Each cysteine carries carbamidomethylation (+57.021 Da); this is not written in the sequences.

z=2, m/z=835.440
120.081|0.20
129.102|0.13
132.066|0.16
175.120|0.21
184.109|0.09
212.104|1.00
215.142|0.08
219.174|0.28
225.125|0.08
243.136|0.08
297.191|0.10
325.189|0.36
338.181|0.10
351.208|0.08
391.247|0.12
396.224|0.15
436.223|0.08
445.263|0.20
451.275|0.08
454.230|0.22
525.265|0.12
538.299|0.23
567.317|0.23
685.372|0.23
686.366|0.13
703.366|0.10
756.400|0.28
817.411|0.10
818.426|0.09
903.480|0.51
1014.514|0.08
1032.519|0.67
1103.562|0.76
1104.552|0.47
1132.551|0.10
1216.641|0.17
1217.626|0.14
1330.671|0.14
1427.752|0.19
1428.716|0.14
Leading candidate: [Formyl]-ITPNLAEFAFSLYR
Confidence: 0.85
Bonds covered: 12 of 13
Protein: Alpha-1-antitrypsin (SERPINA1, P01009)
Protein's organism: Homo sapiens
Residues whose order the peaks leave open: I1-T2
Ions assigned: 175.120 y1; 338.181 y2; 451.275 y3; 538.299 y4; 685.372 y5; 756.400 y6; 903.480 y7; 1032.519 y8; 1103.562 y9; 1216.641 y10; 1330.671 y11; 1427.752 y12; 243.136 b2; 454.230 b4; 567.317 b5; 1132.551 b10; 1014.514 y8-H2O; 225.125 b2-H2O; 436.223 b4-H2O; 215.142 a2; 184.109 int(PN-CO); 212.104 int(PN); 325.189 int(PNL); 396.224 int(PNLA); 120.081 Imm-F

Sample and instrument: The sample is from Homo sapiens. Pediatric focal segmental glomerulosclerosis patients were compared by steroid response to find proteins and pathways linked to steroid resistance. Formalin-fixed paraffin-embedded renal biopsies from steroid-sensitive and steroid-resistant patients were profiled by label-free LC-MS/MS proteomics. Sample details: material: kidney biopsy, formalin-fixed paraffin-embedded; clinical group: focal segmental glomerulosclerosis (children). For digestion, trypsin was used. Acquisition details: instrument Q Exactive HF, fragmentation HCD.